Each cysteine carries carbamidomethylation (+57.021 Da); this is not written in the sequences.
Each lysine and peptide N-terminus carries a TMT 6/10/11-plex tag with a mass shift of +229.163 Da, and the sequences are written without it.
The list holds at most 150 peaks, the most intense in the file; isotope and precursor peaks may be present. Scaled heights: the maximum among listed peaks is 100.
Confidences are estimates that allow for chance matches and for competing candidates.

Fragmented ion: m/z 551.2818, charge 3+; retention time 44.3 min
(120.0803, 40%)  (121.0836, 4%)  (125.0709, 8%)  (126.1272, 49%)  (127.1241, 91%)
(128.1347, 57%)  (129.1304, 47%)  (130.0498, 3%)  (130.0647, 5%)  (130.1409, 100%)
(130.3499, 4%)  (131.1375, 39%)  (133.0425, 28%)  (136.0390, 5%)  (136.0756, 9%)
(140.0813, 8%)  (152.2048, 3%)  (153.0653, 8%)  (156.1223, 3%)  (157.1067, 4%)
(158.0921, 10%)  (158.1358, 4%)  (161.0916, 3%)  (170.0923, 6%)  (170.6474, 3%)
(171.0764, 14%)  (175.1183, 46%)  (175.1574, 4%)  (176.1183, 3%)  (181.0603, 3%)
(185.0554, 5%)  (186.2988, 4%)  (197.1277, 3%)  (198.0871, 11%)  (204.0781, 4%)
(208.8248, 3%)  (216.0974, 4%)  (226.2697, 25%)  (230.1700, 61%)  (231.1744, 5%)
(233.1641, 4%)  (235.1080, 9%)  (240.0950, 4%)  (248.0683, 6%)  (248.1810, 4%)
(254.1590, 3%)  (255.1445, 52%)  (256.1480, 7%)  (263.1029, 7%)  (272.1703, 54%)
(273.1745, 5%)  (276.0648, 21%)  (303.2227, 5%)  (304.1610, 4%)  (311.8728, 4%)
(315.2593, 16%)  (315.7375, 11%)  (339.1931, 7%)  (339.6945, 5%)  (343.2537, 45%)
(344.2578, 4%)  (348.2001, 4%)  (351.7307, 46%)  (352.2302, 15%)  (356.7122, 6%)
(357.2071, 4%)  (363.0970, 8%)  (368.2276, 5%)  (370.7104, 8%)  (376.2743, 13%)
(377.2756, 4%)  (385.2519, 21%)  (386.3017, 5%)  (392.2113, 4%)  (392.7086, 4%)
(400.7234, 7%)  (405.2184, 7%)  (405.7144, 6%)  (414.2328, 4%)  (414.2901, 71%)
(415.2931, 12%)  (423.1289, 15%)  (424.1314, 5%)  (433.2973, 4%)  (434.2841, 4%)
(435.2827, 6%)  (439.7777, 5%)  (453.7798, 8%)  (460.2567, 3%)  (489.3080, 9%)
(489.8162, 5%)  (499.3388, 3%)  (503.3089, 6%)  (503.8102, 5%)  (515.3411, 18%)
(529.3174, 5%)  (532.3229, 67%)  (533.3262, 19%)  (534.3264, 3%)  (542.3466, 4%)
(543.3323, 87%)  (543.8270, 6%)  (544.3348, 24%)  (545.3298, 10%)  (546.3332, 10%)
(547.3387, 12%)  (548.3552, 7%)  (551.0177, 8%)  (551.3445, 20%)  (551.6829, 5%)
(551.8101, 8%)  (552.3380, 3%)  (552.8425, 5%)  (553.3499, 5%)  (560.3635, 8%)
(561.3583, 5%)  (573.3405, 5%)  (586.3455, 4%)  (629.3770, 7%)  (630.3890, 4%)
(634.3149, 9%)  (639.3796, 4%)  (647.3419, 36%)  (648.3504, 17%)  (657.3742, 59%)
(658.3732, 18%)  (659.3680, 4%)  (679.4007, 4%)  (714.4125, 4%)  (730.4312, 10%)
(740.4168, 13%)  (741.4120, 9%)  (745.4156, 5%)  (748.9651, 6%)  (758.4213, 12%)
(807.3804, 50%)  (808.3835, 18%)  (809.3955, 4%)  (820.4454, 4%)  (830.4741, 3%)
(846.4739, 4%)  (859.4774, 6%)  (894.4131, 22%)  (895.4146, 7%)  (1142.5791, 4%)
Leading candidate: LAENTSCDFLPR
Estimated confidence: almost certain, 99%
Mods: only the fixed ones | Formula: C68[13C]4H115N18[15N]O23S | Calculated mass: 1650.8238 Da | Precursor error: -0.2 ppm | Bonds covered: 10 of 11 | Taxon: Homo sapiens | Measured neutral mass: 1650.824 Da | Stretches of unproven order: C7-D8
Fragment ions: immonium F at 120.0803, immonium F 13C at 121.0836, reporter at 126.1272, reporter at 127.1241, reporter at 128.1347, reporter at 129.1304, reporter at 130.1409, reporter at 131.1375, immonium C(cam) at 133.0425, y1-H2O at 157.1067, y1-NH3 at 158.0921, y1 at 175.1183, internal NT-H2O at 198.0871, internal NT at 216.0974, whole tag at 230.1700, whole tag 13C at 231.1744, internal DF-CO at 235.1080, internal SC at 248.0683, y2-H2O at 254.1590, y2-NH3 at 255.1445, y2-NH3 13C at 256.1480, internal DF at 263.1029, y2 at 272.1703, y2 13C at 273.1745, internal CD at 276.0648, a1 at 315.2593, b1 at 343.2537, b1 13C at 344.2578, internal SCD at 363.0970, y3-NH3 at 368.2276, y3 at 385.2519, b2 at 414.2901, b2 13C at 415.2931, internal CDF at 423.1289, internal CDF 13C at 424.1314, a3 at 515.3411, y4 at 532.3229, y4 13C at 533.3262, y4 13C2 at 534.3264, b3 at 543.3323, b3 13C at 544.3348, a4 at 629.3770, b4 at 657.3742, b4 13C at 658.3732, a5 at 730.4312, b5-H2O at 740.4168, b5 at 758.4213, y6 at 807.3804, y6 13C at 808.3835, y7 at 894.4131, y7 13C at 895.4146

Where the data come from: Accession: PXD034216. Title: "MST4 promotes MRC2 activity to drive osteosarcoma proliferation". The sample was prepared from Homo sapiens. Conditions of this sample: strain: SaOS-2; material: osteosarcoma cells; tmt mix: MST4 overexpression and empty vector control, three replicates each. The sample was digested using trypsin. Fragment spectra were generated by HCD and measured on Orbitrap Fusion.